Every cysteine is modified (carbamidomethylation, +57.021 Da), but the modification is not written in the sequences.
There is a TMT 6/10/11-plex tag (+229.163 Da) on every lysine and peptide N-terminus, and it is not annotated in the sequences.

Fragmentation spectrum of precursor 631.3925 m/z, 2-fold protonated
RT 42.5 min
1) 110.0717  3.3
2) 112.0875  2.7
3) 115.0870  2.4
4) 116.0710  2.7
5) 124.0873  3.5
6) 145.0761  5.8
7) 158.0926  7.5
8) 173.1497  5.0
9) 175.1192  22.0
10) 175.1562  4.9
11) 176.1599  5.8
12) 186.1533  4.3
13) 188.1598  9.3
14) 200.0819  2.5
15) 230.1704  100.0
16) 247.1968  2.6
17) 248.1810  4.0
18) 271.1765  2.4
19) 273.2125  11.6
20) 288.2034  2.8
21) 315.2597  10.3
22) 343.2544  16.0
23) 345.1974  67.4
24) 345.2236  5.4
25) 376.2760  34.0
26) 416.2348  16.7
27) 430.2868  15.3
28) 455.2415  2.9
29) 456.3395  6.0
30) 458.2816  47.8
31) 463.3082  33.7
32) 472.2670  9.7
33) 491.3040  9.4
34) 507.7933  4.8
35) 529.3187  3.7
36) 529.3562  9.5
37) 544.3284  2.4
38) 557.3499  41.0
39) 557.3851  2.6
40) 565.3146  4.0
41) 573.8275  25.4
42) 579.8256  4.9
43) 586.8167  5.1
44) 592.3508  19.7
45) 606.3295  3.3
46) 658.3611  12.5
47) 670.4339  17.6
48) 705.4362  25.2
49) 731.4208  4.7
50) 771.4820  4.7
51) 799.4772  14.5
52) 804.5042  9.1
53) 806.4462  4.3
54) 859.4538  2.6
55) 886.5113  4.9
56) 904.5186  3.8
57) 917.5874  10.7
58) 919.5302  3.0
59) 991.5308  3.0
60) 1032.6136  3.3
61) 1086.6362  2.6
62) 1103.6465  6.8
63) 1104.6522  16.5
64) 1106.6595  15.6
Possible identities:
- DLVLESK, firm
Elemental formula: C51[13C]8H102N10[15N]2O17 | Calculated monoisotopic mass: 1260.7695 Da | Bonds covered: 6 of 6 | From protein: Protein phosphatase 1 regulatory subunit 12C (Ppp1r12c, Q3UMT1) | Protein positions: 667-673 | Order not fixed by the main ion series: none
Interpreted peaks:
- y1 +K, 376.2760
- y2 +S, 463.3082
- y3 +E, 592.3508
- y4 +L, 705.4362
- y5 +V, 804.5042
- y6 +L, 917.5874
- b1 +D, 345.1974
- b2 +L, 458.2816
- b3 +V, 557.3499
- b4 +L, 670.4339
- b5 +E, 799.4772
- b6 +S, 886.5113
- a2, 430.2868
- a3, 529.3562
- a5, 771.4820
- intact tag, 230.1704

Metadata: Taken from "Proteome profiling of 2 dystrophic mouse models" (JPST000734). Derived from Mus musculus. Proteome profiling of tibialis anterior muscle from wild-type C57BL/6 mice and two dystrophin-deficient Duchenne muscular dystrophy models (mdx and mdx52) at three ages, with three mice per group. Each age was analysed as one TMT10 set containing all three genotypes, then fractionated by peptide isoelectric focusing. The sample: strain: C57BL/6 background; material: tibialis anterior muscle; health: mixed: healthy and Duchenne muscular dystrophy models; time: 16 weeks of age; multiplexed genotypes: wild type, mdx, mdx52 (3 mice each); fraction: IEF fraction 35. The digestion used trypsin. Mass spectrometer Q Exactive, fragmentation HCD.